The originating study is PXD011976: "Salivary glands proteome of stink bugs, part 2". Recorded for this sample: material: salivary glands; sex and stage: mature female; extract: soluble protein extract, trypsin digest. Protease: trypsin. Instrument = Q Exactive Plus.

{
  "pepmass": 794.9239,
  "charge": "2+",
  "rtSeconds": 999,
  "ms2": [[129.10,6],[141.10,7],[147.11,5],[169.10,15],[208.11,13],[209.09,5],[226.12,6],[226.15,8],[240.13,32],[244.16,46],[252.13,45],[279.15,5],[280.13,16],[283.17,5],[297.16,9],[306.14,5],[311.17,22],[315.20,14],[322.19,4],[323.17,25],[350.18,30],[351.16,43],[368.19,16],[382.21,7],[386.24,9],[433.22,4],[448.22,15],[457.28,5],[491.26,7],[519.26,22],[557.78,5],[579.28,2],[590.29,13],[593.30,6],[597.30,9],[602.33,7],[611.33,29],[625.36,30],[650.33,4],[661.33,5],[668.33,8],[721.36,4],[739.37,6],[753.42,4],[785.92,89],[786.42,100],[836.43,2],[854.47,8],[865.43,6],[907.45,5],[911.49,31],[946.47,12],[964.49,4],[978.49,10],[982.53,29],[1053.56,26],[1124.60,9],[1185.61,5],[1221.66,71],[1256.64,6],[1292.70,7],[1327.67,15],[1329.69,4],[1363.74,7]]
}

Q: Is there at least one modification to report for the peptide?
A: No.

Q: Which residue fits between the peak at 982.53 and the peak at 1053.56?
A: That is a gap of 71.03, so it matches alanine (A) (residue mass 71.04).

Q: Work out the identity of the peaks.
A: 129.10 [y1-H2O], 141.10 [int(PA-CO)], 147.11 [y1], 169.10 [int(PA)], 208.11 [b2-H2O], 209.09 [b2-NH3], 226.12 [b2], 226.15 [y2-H2O], 240.13 [int(PAA)], 244.16 [y2], 279.15 [b3-H2O], 280.13 [b3-NH3], 297.16 [b3], 311.17 [int(AAPA)], 315.20 [y3], 350.18 [b4-H2O], 351.16 [b4-NH3], 368.19 [b4], 382.21 [int(PAAAA)], 386.24 [y4], 448.22 [b5-NH3], 457.28 [y5], 519.26 [b6-NH3], 590.29 [b7-NH3], 602.33 [y14-H2O^2], 611.33 [y14^2], 625.36 [y7], 661.33 [b8-NH3], 753.42 [y8], 785.92 [precursor-H2O^2], 786.42 [precursor-H2O^2 iso1], 854.47 [y9], 911.49 [y10], 946.47 [b11-H2O], 964.49 [b11], 982.53 [y11], 1053.56 [y12], 1124.60 [y13], 1221.66 [y14], 1256.64 [b15-H2O], 1292.70 [y15], 1327.67 [b16-H2O]

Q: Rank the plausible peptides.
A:
1. QPAAPAAAGTQPAAAAPK	very high

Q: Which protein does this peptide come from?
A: Large ribosomal subunit protein eL22 (NEZAVI_LOCUS12774, A0A9P0HMW5), residues 125 to 142.

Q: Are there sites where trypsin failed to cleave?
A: No site was missed.